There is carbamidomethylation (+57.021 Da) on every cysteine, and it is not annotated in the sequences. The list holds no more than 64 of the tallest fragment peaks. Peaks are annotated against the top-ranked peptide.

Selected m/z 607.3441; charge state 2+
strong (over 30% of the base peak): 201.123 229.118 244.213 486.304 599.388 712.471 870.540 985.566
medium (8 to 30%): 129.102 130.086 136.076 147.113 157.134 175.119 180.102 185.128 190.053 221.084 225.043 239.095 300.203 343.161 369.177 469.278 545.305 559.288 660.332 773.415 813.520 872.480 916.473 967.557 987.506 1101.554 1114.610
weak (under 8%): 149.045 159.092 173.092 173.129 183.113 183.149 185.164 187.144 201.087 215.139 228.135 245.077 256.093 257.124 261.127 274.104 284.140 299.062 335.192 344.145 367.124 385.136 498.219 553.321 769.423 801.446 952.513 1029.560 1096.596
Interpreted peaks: 175.12 y1 +R, 486.30 y4 +PIT, 599.39 y5 +L, 712.47 y6 +L, 813.52 y7 +T, 870.54 y8 +G, 985.57 y9 +D, 1114.61 y10 +E, 229.12 b2 +VE, 344.15 b3 +D, 469.28 y4-17, 967.56 y9-18, 1096.60 y10-18, 201.12 a2, 187.14 TL-28 internal, 215.14 TL internal, 245.08 ED internal, 256.09 DGT-18 internal, 274.10 DGT internal
Best candidate: VEDGTLLPITR, 0.99
Intensity explained: 53%; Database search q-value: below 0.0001; From protein: Cleavage and polyadenylation specificity factor subunit 2 (EHI_033130, C4M6Y0); Position in protein: 424-434; Neutral mass: 1212.674 Da; Residues the ladder does not order: P8-T10

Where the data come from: The sample was obtained from Entamoeba histolytica HM-1:IMSS. The sample: strain: HM-1:IMSS; material: trophozoites; genotype: HA-EhRacM overexpression; treatment: DSP crosslinking; medium: BIS medium; extract: anti-HA co-immunoprecipitation eluate. Digestion: trypsin. What were the spectra measured on? Orbitrap Fusion Lumos.